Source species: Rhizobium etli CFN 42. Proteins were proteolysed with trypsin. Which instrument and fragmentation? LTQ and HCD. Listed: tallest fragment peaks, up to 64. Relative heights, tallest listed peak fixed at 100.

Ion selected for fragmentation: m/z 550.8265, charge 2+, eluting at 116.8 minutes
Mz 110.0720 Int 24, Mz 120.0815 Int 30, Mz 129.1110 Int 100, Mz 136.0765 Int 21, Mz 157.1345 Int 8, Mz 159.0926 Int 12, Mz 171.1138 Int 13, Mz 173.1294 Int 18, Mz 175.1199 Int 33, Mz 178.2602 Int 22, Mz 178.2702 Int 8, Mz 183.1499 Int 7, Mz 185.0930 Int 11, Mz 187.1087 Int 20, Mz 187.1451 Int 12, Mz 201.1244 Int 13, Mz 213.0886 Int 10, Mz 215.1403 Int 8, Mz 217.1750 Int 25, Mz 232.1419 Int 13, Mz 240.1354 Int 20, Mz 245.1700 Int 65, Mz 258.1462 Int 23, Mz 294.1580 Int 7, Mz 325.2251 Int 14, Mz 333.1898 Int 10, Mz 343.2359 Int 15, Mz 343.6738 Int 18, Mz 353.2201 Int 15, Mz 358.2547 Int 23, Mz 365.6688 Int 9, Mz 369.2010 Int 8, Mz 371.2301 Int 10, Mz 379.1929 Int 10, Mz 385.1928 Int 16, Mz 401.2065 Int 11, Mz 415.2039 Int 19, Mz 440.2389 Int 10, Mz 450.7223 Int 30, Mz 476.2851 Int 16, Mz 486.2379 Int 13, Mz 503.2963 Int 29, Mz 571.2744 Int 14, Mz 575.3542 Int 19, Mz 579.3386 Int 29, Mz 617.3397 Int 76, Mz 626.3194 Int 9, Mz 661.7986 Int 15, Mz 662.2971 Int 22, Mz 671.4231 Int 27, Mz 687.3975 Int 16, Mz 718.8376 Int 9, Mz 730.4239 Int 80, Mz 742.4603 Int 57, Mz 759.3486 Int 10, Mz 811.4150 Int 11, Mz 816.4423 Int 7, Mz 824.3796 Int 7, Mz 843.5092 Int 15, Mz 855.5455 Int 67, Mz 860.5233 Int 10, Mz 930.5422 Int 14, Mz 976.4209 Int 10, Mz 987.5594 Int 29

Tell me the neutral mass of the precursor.
With 1.00728 as the proton mass, (m/z − 1.00728) × 2 = 1099.638 Da.

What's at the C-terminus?
Arginine (R).

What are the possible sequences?
LGSILNGLTGR
Match probability: 99%

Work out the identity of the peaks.
730.4239 is y7, 617.3397 is y6, 175.1199 is y1, 503.2963 is y5, 987.5594 is y10, 258.1462 is b3, 240.1354 is b3-H2O, 843.5092 is y8, 343.2359 is a4, 353.2201 is b4-H2O, 930.5422 is y9, 171.1138 is b2, 232.1419 is y2, 333.1898 is y3, 371.2301 is b4

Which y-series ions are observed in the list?
y1, y2, y3, y5, y6, y7, y8, y9 and y10.

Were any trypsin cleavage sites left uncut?
No site was missed.